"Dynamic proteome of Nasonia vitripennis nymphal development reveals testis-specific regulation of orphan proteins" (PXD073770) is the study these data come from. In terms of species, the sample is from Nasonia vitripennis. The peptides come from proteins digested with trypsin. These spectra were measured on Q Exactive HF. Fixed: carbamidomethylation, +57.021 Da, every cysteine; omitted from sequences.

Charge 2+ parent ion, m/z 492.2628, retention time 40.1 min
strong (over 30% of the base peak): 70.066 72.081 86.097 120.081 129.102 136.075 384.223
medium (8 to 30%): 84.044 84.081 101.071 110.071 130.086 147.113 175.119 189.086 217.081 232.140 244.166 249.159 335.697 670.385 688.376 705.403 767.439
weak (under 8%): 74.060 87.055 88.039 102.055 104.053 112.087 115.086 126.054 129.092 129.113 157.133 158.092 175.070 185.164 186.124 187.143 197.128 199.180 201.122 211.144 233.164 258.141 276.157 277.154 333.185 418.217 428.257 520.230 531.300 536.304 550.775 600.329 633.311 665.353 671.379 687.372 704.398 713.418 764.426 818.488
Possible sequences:
1. SEPPLLDGR, 98%
Modified residues: none; Formula: C42H70N12O15; Calculated mass: 982.5084 Da; Precursor mass error: +2.7 ppm; Bonds covered: 4 of 8; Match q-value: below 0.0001; Order not fixed by the main ion series: S1-E2, P4-D7
What each peak is:
- 175.12: y1
- 232.14: y2
- 670.39: y6
- 335.70: y6²⁺
- 767.44: y7
- 384.22: y7²⁺
- 217.08: b2
- 158.09: y1-NH3
- 189.09: a2
- 536.30: PPLLD internal
- 70.07: imm(P)
- 84.04: imm(E-H2O)
- 86.10: imm(L/I)
- 88.04: imm(D)
- 102.06: imm(E)
- 112.09: imm(R-NH3)
- 129.11: imm(R)